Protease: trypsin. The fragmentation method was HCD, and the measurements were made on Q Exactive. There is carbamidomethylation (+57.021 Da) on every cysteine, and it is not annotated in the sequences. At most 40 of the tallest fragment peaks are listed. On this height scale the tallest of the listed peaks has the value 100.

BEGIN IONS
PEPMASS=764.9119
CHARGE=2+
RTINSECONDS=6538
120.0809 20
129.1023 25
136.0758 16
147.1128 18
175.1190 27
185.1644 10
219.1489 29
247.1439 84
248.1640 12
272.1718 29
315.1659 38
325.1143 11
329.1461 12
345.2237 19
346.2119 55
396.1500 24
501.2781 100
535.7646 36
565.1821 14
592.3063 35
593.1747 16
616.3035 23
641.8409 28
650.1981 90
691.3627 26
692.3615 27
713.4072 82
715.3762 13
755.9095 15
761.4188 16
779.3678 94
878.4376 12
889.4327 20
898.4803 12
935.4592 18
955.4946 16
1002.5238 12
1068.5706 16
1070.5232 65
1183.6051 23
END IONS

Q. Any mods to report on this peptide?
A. Yes, modified as follows: deamidation on N5.

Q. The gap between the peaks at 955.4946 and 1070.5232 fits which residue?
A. Gap: 115.0286 | Match: asparagine (N) with deamidation | Residue mass: 115.0269

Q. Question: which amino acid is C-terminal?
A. Lysine, symbol K.

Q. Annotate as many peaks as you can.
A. 120.0809 -> immonium F, 129.1023 -> y1-H2O, 147.1128 -> y1, 219.1489 -> a2, 247.1439 -> b2, 346.2119 -> b3, 535.7646 -> y11^2+, 592.3063 -> y12^2+, 641.8409 -> y13^2+, 715.3762 -> y14^2+, 755.9095 -> precursor-H2O^2+, 761.4188 -> y8, 898.4803 -> y9, 955.4946 -> y10, 1070.5232 -> y11, 1183.6051 -> y12

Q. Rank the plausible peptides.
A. VFVIN(+0.98)GHGGNIATTK
Assignment confidence: near certain

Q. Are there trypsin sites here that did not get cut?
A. None present.

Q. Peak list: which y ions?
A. y1, y8, y9, y10, y11, y12, y13 and y14.

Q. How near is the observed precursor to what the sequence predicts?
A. Using the theoretical m/z of 764.9095, one obtains an error of +3.1 ppm.

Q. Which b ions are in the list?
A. b2 and b3.